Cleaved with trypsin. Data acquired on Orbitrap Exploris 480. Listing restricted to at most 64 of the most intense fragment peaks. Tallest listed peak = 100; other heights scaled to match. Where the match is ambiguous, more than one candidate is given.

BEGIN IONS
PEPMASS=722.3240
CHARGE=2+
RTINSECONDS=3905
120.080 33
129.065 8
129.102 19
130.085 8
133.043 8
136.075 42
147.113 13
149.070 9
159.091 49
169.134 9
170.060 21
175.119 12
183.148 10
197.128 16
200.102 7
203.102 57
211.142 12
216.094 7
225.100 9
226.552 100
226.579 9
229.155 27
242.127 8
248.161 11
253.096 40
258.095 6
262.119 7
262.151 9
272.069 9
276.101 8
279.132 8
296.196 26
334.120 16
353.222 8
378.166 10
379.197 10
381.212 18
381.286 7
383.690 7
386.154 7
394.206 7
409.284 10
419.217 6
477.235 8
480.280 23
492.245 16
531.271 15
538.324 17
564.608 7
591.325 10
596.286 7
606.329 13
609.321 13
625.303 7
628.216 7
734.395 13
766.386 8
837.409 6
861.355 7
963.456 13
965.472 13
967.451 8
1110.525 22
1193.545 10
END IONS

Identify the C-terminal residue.
Lysine (K)

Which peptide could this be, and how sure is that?
WM[+15.9949]FNDQGGIMTK 99%

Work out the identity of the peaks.
imm(F) (120.080) | y1-H2O (129.102) | y1-NH3 (130.085) | y1 (147.113) | imm(W) (159.091) | y2 (248.161) | b2 (334.120) | y3 (379.197) | y6 (606.329) | y9 (963.456) | y10 (1110.525)